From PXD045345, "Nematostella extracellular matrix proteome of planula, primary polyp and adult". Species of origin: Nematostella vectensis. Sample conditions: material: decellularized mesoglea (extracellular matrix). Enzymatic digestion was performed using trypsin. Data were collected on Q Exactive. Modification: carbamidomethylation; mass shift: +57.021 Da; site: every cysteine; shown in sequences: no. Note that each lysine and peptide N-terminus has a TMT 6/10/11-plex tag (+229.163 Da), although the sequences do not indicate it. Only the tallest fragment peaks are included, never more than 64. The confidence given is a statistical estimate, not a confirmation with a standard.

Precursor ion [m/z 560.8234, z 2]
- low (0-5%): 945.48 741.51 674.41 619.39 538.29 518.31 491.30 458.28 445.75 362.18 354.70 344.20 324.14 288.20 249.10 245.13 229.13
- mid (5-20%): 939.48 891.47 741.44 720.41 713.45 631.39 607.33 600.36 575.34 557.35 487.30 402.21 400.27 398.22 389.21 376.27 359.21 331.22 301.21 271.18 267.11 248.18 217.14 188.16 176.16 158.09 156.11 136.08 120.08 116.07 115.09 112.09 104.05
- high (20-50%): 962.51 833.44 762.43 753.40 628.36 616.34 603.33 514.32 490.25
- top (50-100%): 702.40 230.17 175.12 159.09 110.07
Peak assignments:
175.12 → y(1)
288.20 → y(2)
518.31 → y(4)
631.39 → y(5)
762.43 → y(6)
359.21 → b(1)
490.25 → b(2)
603.33 → b(3)
702.40 → b(4)
833.44 → b(5)
158.09 → y(1)-NH3
271.18 → y(2)-NH3
402.21 → y(3)-NH3
331.22 → a(1)
575.34 → a(3)
674.41 → a(4)
344.20 → int MIV
104.05 → Imm-M
112.09 → Imm-R-NH3
230.17 → cleaved tag
Ranked matches:
1) EMIVMLR, confident
Mods: only the fixed ones; Elemental formula: C46[13C]4H90N11[15N]O12S2; Mass error: -2.2 ppm; Share of listed intensity explained: 43%; Backbone bonds with an ion: 6 of 6